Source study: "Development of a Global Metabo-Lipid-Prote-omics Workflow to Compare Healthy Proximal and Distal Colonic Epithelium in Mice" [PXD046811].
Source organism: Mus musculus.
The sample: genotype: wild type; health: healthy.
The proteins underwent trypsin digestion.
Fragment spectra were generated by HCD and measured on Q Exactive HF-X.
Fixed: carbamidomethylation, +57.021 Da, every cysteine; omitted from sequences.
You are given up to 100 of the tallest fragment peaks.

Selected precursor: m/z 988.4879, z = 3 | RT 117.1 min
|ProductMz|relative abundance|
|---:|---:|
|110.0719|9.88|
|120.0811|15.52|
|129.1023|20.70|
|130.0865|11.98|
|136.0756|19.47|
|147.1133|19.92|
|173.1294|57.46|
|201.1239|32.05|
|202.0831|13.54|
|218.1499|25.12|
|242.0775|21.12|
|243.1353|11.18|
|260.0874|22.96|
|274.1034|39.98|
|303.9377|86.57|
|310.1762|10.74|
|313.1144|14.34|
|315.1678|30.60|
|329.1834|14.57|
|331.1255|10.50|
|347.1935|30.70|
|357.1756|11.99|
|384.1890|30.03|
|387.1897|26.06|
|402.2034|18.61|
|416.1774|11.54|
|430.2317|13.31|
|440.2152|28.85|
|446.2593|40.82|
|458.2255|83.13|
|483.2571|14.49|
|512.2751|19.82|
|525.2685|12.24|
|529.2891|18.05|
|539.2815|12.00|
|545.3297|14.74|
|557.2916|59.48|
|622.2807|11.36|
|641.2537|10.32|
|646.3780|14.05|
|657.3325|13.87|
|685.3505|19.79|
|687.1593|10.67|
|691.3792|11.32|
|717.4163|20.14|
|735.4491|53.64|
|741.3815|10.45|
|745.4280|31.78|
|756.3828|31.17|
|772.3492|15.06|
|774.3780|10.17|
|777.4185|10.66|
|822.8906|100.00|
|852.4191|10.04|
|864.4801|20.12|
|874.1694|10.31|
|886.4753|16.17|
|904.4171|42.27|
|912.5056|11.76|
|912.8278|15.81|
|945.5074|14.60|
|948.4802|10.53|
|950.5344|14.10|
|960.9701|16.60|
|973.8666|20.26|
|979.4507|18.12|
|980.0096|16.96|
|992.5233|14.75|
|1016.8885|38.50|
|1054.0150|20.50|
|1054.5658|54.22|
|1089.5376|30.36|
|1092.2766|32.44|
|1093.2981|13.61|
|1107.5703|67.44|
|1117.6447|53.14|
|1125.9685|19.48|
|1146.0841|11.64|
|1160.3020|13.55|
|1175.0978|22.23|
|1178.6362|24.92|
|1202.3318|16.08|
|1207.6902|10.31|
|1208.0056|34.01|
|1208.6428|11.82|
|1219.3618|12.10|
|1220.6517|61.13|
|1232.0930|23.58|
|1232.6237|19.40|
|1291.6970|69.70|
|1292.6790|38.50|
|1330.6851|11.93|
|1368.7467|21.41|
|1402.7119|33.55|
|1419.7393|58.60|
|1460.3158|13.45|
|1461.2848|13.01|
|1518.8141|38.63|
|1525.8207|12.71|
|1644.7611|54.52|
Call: SINSVDGLASVLYPGCDTLDKVFMYAK
Probability correct: 99%
Runners-up: none in contention
PTMs: only the fixed ones; Molecular formula: C132H207N31O42S2; Precursor error: -1.3 ppm; Share of listed intensity explained: 27%; Cleavages seen: 15 of 26; Organism: Mus musculus; Precursor neutral mass: 2962.442 Da
Marked peaks: 120.0811 imm. F; 129.1023 y1-18; 130.0865 y1-17; 136.0756 imm. Y; 147.1133 y1; 173.1294 a2; 201.1239 b2; 218.1499 y2; 315.1678 b3; 329.1834 internal GLAS; 357.1756 internal DGLA; 384.1890 b4-18; 402.2034 b4; 416.1774 internal NSVD; 483.2571 b5-18; 657.3325 y11-17^2+; 774.3780 y13^2+; 822.8906 y14^2+; 886.4753 y7; 904.4171 y15^2+; 960.9701 y16^2+; 1054.0150 y18^2+; 1089.5376 y19^2+; 1146.0841 y20^2+; 1232.0930 y22^2+; 1330.6851 y11; 1644.7611 y14